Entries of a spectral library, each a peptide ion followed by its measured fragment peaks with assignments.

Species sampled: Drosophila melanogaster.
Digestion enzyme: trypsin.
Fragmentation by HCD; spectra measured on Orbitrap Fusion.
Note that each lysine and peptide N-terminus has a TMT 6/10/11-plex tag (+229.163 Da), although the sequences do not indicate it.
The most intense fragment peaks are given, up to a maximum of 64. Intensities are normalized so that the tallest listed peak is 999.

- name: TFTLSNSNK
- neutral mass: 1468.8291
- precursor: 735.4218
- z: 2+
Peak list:
(173.149 47)
(175.119 42)
(175.156 33)
(176.159 65)
(186.152 51)
(188.159 63)
(198.076 27)
(229.166 27)
(230.170 999) <whole tag>
(248.180 37)
(287.191 69)
(301.243 42)
(303.222 135) <a1>
(313.206 30)
(313.242 28)
(315.176 63)
(329.237 28)
(330.269 27)
(331.217 315) <b1>
(376.274 237) <y1>
(450.290 75) <a2>
(460.274 34) <b2-H2O>
(473.291 28) <y2-NH3>
(473.327 36)
(478.285 179) <b2>
(490.317 106) <y2>
(499.343 27)
(535.306 70)
(551.337 74) <a3>
(561.322 51) <b3-H2O>
(577.349 160) <y3>
(579.332 322) <b3>
(648.390 26)
(658.335 35)
(664.421 75) <a4>
(674.366 29) <y4-NH3>
(674.406 50) <b4-H2O>
(691.392 146) <y4>
(692.418 178) <b4>
(702.925 31)
(703.426 42)
(713.407 103)
(726.415 108) <parent-H2O²⁺>
(726.909 136) <parent-NH3²⁺>
(772.376 52)
(778.423 322) <y5>
(779.448 90) <b5>
(865.496 27) <a6>
(875.480 35) <b6-H2O>
(891.507 162) <y6>
(893.491 107) <b6>
(980.523 69) <b7>
(992.555 167) <y7>
(1094.562 56) <b8>
(1095.550 67)
(1112.575 73)
(1139.622 141) <y8>
(1240.669 99)
(1294.688 68)
(1295.684 75)
(1297.690 64)
(1311.706 172)
(1312.707 324)
(1314.714 275)
Probability: 0.99

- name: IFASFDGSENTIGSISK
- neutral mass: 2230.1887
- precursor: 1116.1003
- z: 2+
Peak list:
(120.081 24) <immonium F>
(173.149 22)
(176.159 45)
(186.153 21)
(188.159 52)
(229.166 21)
(230.169 999) <whole tag>
(315.258 319) <a1>
(342.269 22)
(343.253 472) <b1>
(376.274 233) <y1>
(462.326 71) <a2>
(463.306 386) <y2>
(490.321 385) <b2>
(533.363 71) <a3>
(561.358 293) <b3>
(576.390 126) <y3>
(620.395 45) <a4>
(630.380 34) <b4-H2O>
(648.390 215) <b4>
(663.422 123) <y4>
(699.838 17)
(702.433 24) <y5-H2O>
(720.443 460) <y5>
(767.463 49) <a5>
(777.448 43) <b5-H2O>
(795.458 62) <b5>
(833.527 130) <y6>
(910.485 382) <b6>
(934.575 75) <y7>
(967.505 64) <b7>
(1026.543 35) <a8>
(1048.617 89) <y8>
(1054.538 67) <b8>
(1107.593 58) <parent-NH3²⁺>
(1155.585 24) <a9>
(1165.568 22) <b9-H2O>
(1177.659 35) <y9>
(1183.579 82) <b9>
(1264.689 22) <y10>
(1297.621 71) <b10>
(1298.625 71) <b10+i>
(1304.700 21)
(1321.712 136) <y11>
(1354.656 20)
(1370.674 19) <a11>
(1380.661 22) <b11-H2O>
(1381.662 33) <b11-H2O+i>
(1398.670 52) <b11>
(1399.672 59) <b11+i>
(1436.739 36) <y12>
(1437.742 45) <y12+i>
(1494.746 19)
(1511.752 21) <b12>
(1512.757 34) <b12+i>
(1568.778 21) <b13>
(1569.777 24) <b13+i>
(1584.809 24)
(1638.796 18)
(1656.809 19)
(1671.839 40)
(1741.877 20) <y15>
(1742.874 25) <y15+i>
(1889.942 33)
Probability: 0.99

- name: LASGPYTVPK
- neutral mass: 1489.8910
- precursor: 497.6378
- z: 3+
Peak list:
(173.129 18)
(220.097 15)
(230.170 151) <whole tag>
(233.128 31)
(237.168 133) <y2²⁺>
(270.671 27)
(279.134 40)
(315.259 28) <a1>
(328.202 22)
(343.254 65) <b1>
(344.160 57) <int. PYT-H2O>
(362.171 11) <int. PYT>
(376.275 228) <y1>
(386.296 11) <a2>
(414.291 82) <b2>
(437.255 20)
(451.252 20)
(460.258 36)
(472.326 21)
(473.328 999) <y2>
(483.313 24) <b3-H2O>
(486.789 21) <y7-H2O²⁺>
(501.323 109) <b3>
(503.266 26)
(530.350 24) <a4>
(540.334 97) <b4-H2O>
(557.342 15)
(558.345 684) <b4>
(572.397 25) <y3>
(574.340 26)
(602.335 50)
(641.382 14)
(654.414 28)
(655.394 15) <b5>
(673.446 14) <y4>
(715.419 12)
(790.466 90) <a6>
(818.461 130) <b6>
(875.483 27)
(891.514 38) <a7>
(901.499 189) <b7-H2O>
(919.509 71) <b7>
Probability: 0.99

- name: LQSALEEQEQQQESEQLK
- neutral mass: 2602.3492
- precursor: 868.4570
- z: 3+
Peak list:
(175.119 59)
(212.102 90)
(213.086 55)
(223.071 52)
(230.113 50) <int. EQ-CO>
(230.169 477) <whole tag>
(239.113 118)
(240.097 573) <int. EQ-H2O>
(241.081 235) <int. EE-H2O>
(248.180 96)
(257.124 145) <int. QQ>
(258.108 286) <int. EQ>
(259.091 66) <int. EE>
(315.258 58) <a1>
(343.253 155) <b1>
(345.139 50) <int. QES>
(351.129 189)
(352.113 88)
(368.155 168) <int. QEQ-H2O>
(369.139 191) <int. EEQ-H2O>
(371.735 57)
(376.274 999) <y1>
(386.166 81) <int. QEQ>
(387.150 50) <int. EEQ>
(436.257 54)
(462.160 70)
(471.311 225) <b2>
(479.187 48)
(480.172 55)
(489.358 602) <y2>
(497.197 53)
(540.333 57) <b3-H2O>
(558.343 305) <b3>
(600.390 147) <y3-NH3>
(601.385 141) <a4>
(611.369 78) <b4-H2O>
(617.416 398) <y3>
(629.329 54)
(629.380 825) <b4>
(642.846 84)
(714.469 83) <a5>
(728.448 80) <y4-H2O>
(742.464 830) <b5>
(746.459 261) <y4>
(833.491 669) <y5>
(843.513 92) <a6>
(871.506 982) <b6>
(944.523 136) <y6-H2O>
(962.533 397) <y6>
(972.556 88) <a7>
(1000.548 623) <b7>
(1017.574 108)
(1072.581 48) <y7-H2O>
(1073.565 127) <y7-NH3>
(1090.590 196) <y7>
(1100.614 72) <a8>
(1128.606 386) <b8>
(1201.623 79) <y8-NH3>
(1218.649 72) <y8>
(1229.653 69) <a9>
(1257.648 322) <b9>
(1274.673 53)
(1385.706 128) <b10>
(1513.766 46) <b11>
Probability: 0.99

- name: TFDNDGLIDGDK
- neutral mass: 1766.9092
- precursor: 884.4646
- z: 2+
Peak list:
(173.149 27)
(175.119 36)
(176.159 45)
(186.153 24)
(188.159 43)
(201.087 26)
(230.170 550) <whole tag>
(248.180 42)
(273.212 49)
(287.191 24)
(298.652 20)
(303.222 38) <a1>
(315.259 84)
(329.201 24)
(331.217 80) <b1>
(334.171 45)
(343.254 156)
(367.228 25)
(376.275 287) <y1>
(383.705 39)
(400.275 28)
(416.306 25)
(419.224 43)
(444.301 98)
(450.290 22) <a2>
(478.286 32) <b2>
(483.745 85)
(490.318 33)
(497.282 23)
(501.323 72)
(548.323 217) <y3>
(556.364 40)
(584.360 100)
(593.312 168) <b3>
(596.298 72)
(627.402 24)
(648.358 34)
(655.397 73)
(663.350 77) <y4>
(667.335 75)
(673.407 41)
(707.355 27) <b4>
(719.395 21)
(748.455 28)
(750.398 34)
(766.403 70)
(776.437 43) <y5>
(802.465 34)
(820.475 999)
(822.382 147) <b5>
(837.441 46)
(869.451 33)
(875.455 19) <parent-H2O²⁺>
(879.403 68) <b6>
(946.540 101) <y7>
(964.492 51) <a7>
(966.483 84)
(992.486 58) <b7>
(1105.570 23) <b8>
(1175.607 44) <y9>
(1220.597 73) <b9>
(1392.643 28) <b11>
(1610.785 26)
(1612.794 32)
Probability: 0.99